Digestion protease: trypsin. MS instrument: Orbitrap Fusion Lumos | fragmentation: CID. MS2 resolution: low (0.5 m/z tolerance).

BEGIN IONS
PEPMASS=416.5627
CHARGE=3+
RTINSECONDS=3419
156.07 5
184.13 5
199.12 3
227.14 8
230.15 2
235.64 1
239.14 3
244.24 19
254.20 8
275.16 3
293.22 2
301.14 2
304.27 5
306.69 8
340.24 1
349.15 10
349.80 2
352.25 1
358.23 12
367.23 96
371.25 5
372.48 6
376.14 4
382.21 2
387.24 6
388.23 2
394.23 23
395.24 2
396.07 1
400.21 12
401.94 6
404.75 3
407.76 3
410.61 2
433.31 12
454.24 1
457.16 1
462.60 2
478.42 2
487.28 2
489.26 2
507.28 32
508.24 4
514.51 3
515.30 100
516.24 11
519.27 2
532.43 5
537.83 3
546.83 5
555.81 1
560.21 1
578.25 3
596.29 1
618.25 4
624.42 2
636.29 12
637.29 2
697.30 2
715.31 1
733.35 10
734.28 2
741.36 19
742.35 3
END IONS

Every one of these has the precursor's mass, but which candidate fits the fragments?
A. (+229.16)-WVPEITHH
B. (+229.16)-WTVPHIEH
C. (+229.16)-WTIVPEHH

The answer is (+229.16)-WVPEITHH, option A. b and y ions matched: 11 for A, 3 for B and 5 for C.

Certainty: 99%
Labelled peaks: 156.07 [y1+]; 394.23 [y3+]; 507.28 [y4+]; 254.20 [y4++]; 636.29 [y5+]; 733.35 [y6+]; 367.23 [y6++]; 515.30 [b2+]; 741.36 [b4+]; 371.25 [b4++]; 546.83 [b7++]; 376.14 [y3-H2O+]; 618.25 [y5-H2O+]; 358.23 [y6-H2O++]; 487.28 [a2+]; 395.24 [y3+ iso1]; 508.24 [y4+ iso1]; 516.24 [b2+ iso1]; 637.29 [y5+ iso1]; 734.28 [y6+ iso1]; 742.35 [b4+ iso1]